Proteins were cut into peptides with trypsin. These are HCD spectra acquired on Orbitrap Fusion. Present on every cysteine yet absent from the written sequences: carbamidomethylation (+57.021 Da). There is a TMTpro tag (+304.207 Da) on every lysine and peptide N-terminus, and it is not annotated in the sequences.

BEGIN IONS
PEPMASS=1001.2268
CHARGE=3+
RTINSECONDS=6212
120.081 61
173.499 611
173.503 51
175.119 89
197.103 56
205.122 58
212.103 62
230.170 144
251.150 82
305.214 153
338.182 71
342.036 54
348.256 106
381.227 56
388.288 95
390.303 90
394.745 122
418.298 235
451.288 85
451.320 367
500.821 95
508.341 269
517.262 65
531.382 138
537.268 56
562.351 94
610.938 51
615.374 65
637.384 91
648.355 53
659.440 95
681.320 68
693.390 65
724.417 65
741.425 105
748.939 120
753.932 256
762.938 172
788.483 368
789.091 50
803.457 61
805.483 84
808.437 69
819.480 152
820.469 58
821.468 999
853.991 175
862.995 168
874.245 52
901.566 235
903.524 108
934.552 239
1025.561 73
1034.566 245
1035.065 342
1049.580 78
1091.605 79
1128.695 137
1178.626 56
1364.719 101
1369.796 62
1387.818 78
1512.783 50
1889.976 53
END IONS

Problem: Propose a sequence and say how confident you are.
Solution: LLQELVQTASHLSVEDIPSEGK
Probability correct: 0.99

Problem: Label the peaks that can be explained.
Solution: 251.150: int. HL, 305.214: tag ion, 338.182: int. SHL, 390.303: a1, 418.298: b1, 451.320: y1, 508.341: y2, 531.382: b2, 637.384: y3, 659.440: b3, 724.417: y4, 753.932: b11-H2O++, 762.938: b11++, 788.483: b4, 803.457: y5-H2O, 819.480: b12++, 821.468: y5, 853.991: b13-H2O++, 862.995: b13++, 901.566: b5, 903.524: b14-H2O++, 934.552: y6, 1025.561: b16-H2O++, 1034.566: b16++, 1035.065: b16++ iso1, 1049.580: y7, 1128.695: b7, 1178.626: y8, 1364.719: y10, 1369.796: b10-H2O, 1387.818: b10